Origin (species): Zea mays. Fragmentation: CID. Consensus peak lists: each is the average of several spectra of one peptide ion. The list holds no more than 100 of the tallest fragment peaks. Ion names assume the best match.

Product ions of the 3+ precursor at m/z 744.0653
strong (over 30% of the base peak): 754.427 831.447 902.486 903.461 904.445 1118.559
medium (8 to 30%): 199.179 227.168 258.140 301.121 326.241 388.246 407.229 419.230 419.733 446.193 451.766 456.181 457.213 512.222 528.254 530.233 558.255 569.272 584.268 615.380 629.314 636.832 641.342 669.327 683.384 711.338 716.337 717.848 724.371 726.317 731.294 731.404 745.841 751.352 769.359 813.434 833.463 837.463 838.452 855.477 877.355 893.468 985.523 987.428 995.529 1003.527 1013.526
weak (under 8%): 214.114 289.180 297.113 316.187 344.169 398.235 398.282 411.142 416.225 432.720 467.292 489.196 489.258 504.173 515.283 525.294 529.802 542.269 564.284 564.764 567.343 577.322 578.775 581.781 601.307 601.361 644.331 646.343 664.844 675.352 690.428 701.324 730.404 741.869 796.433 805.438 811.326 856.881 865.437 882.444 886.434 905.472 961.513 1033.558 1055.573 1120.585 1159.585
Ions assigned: 388.246 (y3), 615.380 (y5), 730.404 (y6), 831.447 (y7), 416.225 (y7++), 902.486 (y8), 1003.527 (y9), 1118.559 (y10), 227.168 (b2), 326.241 (b3), 683.384 (b6), 754.427 (b7), 855.477 (b8), 1013.526 (b10), 258.140 (y2-NH3), 813.434 (y7-H2O), 407.229 (y7-H2O++), 985.523 (y9-H2O), 644.331 (y12-NH3++), 837.463 (b8-H2O), 995.529 (b10-H2O), 199.179 (a2), 838.452 (b8-H2O iso1)
Top hit: ILVLDEATASVDTATDNLIQK (high)
Chemical formula: C96H164N24O36
Monoisotopic mass: 2229.1740 Da
Explained intensity: 38%
Protein match: ABC transporter C family MRP4 (MRP4, A7KVC2)
Protein positions: 1424-1444
Taxon: Zea mays
Order taken from the database: L4-E6, A9-S10, N17-L18, I19-K21